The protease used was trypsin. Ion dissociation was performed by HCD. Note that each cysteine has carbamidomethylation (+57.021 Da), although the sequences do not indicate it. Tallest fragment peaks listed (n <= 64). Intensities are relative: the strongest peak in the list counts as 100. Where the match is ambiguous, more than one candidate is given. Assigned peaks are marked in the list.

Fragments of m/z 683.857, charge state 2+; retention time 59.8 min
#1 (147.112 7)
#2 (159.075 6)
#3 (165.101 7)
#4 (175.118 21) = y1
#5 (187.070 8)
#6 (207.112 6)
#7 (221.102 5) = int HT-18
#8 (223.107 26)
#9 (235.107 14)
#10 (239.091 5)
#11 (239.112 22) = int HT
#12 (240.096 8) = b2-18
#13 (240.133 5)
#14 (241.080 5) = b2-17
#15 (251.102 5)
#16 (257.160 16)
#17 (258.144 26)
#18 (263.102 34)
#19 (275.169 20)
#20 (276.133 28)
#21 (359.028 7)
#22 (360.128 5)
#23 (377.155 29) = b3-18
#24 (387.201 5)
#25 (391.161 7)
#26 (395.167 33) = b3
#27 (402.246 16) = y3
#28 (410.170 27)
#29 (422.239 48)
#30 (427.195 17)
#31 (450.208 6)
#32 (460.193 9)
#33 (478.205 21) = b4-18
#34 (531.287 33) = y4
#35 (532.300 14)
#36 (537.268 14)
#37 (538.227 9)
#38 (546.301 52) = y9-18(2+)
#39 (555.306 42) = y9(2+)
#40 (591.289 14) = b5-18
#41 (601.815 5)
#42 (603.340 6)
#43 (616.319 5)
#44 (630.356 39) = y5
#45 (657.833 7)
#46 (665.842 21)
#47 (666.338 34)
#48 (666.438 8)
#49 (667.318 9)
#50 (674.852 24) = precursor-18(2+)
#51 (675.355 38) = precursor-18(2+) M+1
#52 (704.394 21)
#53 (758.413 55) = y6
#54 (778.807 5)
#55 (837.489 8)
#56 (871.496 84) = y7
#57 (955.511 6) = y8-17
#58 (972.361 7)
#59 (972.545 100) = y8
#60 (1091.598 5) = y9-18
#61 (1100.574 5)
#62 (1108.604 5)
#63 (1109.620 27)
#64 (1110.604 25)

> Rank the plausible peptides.
EQHTLQVELNR
Reliability: secure